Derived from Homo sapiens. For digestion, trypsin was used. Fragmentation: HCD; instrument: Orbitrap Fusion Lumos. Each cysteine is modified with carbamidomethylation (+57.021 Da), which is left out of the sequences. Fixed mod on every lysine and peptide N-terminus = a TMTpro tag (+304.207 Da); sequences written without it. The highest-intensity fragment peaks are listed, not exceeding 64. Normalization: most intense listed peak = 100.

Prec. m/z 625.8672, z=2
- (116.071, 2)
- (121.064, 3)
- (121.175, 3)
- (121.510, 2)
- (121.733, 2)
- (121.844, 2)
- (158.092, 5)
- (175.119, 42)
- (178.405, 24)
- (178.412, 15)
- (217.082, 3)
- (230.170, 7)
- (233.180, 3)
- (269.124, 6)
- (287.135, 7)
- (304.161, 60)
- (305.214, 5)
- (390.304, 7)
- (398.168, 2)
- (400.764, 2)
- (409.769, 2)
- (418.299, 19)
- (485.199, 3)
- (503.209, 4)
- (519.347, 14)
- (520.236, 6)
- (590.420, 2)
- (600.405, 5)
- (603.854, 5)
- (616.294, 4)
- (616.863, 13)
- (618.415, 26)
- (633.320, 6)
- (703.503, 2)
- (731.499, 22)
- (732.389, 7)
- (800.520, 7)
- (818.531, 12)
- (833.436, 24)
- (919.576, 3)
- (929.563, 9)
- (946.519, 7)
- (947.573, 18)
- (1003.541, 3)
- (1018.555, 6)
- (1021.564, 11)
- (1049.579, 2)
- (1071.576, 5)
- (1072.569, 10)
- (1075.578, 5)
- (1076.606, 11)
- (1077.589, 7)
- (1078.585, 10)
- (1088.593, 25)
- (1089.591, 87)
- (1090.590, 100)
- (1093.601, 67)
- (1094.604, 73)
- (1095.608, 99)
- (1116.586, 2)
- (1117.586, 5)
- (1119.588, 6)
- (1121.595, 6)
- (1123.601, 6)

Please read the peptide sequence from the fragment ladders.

The precursor ion at m/z 625.8672 carries charge 2+, so its neutral mass is 1249.720 Da.

y ions read from the C-terminal end; the starting point is water plus a proton (19.018):
y1 175.119: +156.101 = R
y2 304.161: +129.042 = E
y4 520.236: +216.075 = perhaps D + T, or E + S (order unknown)
y5 633.320: +113.084 = L/I
y6 732.389: +99.069 = V
y7 833.436: +101.047 = T
Gap between the last y ion and the whole peptide (MH+): 417.29 = L/I with the terminal +304.21

In the b series, reading runs from the N-terminus and begins at a proton (1.007):
b1 418.299: +417.292 = L/I with the terminal +304.21
b2 519.347: +101.048 = T
b3 618.415: +99.068 = V
b4 731.499: +113.084 = L/I
b5 818.531: +87.032 = S
b6 947.573: +129.042 = E
b7 1076.606: +129.033 = E
Spacing between the final b ion and MH+ minus water: 156.11 = R

The sequence assigned to this spectrum is LTVLSEER, and its computed mass is 1249.720 Da. Caveat: nothing in these steps tells L from I.

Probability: 99%
Labelled peaks:
304.161  y2
175.119  y1
618.415  b3
833.436  y7
731.499  b4
418.299  b1
947.573  b6
519.347  b2
616.863  parent-H2O²⁺
818.531  b5
1076.606  b7
929.563  b6-H2O
800.520  b5-H2O
390.304  a1
732.389  y6
287.135  y2-NH3
633.320  y5
520.236  y4
158.092  y1-NH3
305.214  tag ion
600.405  b3-H2O
503.209  y4-NH3
616.294  y5-NH3
919.576  a6
590.420  a3
703.503  a4